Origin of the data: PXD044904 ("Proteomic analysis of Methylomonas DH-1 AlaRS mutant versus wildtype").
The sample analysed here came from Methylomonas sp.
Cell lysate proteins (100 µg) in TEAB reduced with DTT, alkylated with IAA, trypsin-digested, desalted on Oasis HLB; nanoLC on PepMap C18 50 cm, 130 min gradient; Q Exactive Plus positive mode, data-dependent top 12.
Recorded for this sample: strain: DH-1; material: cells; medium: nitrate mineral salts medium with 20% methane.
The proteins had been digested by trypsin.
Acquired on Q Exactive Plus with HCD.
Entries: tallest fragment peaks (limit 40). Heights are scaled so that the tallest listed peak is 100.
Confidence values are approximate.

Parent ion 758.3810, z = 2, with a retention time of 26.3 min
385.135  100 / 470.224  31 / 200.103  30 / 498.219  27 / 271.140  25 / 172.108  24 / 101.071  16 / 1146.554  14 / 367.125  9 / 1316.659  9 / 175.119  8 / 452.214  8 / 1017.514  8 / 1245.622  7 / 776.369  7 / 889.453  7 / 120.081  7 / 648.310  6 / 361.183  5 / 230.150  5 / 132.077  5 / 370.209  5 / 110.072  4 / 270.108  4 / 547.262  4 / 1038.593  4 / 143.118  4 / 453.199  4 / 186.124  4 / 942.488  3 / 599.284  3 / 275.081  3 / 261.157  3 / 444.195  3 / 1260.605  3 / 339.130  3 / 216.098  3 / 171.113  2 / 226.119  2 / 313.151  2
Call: [Carbamidomethyl]-AAAVEQLQTWGER
Match confidence: 70%
Measured neutral mass: 1514.747 Da
Annotated peaks:
385.135  100 ? / 470.224  31 ? / 200.103  30 b2+ / 498.219  27 ? / 271.140  25 b3+ / 172.108  24 a2+ / 101.071  16 a1+ / 1146.554  14 y9+ / 367.125  9 ? / 1316.659  9 y11+ / 175.119  8 y1+ / 452.214  8 ? / 1017.514  8 y8+ / 1245.622  7 y10+ / 776.369  7 y6+ / 889.453  7 y7+ / 120.081  7 ? / 648.310  6 y5+ / 361.183  5 y3+ / 230.150  5 ? / 132.077  5 ? / 370.209  5 b4+ / 110.072  4 ? / 270.108  4 ? / 547.262  4 y4+ / 1038.593  4 ? / 143.118  4 internal AV-CO / 453.199  4 ? / 186.124  4 ? / 942.488  3 ? / 599.284  3 ? / 275.081  3 ? / 261.157  3 ? / 444.195  3 ? / 1260.605  3 ? / 339.130  3 ? / 216.098  3 ? / 171.113  2 internal AV / 226.119  2 ? / 313.151  2 ?